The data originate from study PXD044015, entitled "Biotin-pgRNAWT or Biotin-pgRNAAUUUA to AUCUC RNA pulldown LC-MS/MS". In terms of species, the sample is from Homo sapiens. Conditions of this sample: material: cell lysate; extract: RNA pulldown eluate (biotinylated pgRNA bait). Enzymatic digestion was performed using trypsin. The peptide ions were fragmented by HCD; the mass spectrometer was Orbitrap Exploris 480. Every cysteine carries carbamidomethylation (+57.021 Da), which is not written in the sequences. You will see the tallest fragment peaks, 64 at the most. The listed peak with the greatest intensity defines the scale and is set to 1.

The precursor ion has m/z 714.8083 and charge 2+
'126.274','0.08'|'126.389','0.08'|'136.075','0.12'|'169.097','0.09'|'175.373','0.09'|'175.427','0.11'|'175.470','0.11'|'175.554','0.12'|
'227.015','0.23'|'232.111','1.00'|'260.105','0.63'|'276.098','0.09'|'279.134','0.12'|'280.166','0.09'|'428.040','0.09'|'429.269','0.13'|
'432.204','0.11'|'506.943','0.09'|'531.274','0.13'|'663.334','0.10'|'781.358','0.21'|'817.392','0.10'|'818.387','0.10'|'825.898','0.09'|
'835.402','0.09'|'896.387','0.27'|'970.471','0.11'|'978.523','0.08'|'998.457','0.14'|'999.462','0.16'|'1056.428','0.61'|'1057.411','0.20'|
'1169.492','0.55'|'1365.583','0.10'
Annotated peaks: 232.111 = a2, 260.105 = b2, 1056.428 = y8, 1169.492 = y9, 896.387 = y7, 781.358 = y6, 531.274 = y4, 136.075 = imm. Y, 432.204 = y3, 276.098 = y2
Ranked matches: {"CVICDSYVRPC": 0.99}
Modifications: only the fixed ones
Mass error: +1.7 ppm
Matched intensity: 58%
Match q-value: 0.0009
Protein match: PHD finger-like domain-containing protein 5A (PHF5A, Q7RTV0)
Species: Homo sapiens
Specificity: one end was not made by the enzyme
Stretches of unproven order: C1-V2, S6-Y7, P10-C11